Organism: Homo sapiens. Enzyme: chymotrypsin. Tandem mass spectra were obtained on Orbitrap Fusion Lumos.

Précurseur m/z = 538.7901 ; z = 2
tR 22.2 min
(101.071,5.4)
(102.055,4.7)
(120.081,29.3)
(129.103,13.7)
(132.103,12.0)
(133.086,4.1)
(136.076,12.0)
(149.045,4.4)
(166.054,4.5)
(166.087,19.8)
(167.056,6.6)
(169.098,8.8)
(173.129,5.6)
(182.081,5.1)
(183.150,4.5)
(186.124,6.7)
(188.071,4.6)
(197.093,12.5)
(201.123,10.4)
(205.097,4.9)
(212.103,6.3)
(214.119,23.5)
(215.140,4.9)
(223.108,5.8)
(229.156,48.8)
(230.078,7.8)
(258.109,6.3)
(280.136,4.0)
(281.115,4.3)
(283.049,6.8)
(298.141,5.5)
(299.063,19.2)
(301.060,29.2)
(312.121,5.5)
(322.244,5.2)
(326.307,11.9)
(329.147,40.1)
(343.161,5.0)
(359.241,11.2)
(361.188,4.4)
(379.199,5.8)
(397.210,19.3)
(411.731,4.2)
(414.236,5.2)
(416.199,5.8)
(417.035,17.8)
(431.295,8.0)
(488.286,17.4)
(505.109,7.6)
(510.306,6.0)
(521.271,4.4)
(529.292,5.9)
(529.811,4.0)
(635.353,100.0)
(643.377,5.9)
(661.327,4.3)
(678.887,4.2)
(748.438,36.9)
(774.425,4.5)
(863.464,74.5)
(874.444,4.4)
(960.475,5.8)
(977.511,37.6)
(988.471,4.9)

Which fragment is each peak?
{"359.241": "y3 +RIA", "488.286": "y4 +E", "635.353": "y5 +F", "748.438": "y6 +I", "863.464": "y7 +D", "977.511": "y8 +N", "214.119": "b2 +VN", "329.147": "b3 +D", "874.444": "b7", "960.475": "y8-NH3", "197.093": "b2-NH3", "312.121": "b3-NH3", "186.124": "a2", "230.078": "internal ND", "343.161": "internal NDI", "102.055": "E immonium", "120.081": "F immonium"}

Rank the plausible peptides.
VNDIFERIA
Confidence: confident, 99%
Also possible: none found

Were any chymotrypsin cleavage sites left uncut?
Number missed: 1, directly after F5.

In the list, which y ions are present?
y3, y4, y5, y6, y7 and y8.

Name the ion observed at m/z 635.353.
Peak m/z 635.353 -> y5: the last 5 residues (FERIA), charge 1+.

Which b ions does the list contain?
b2, b3 and b7.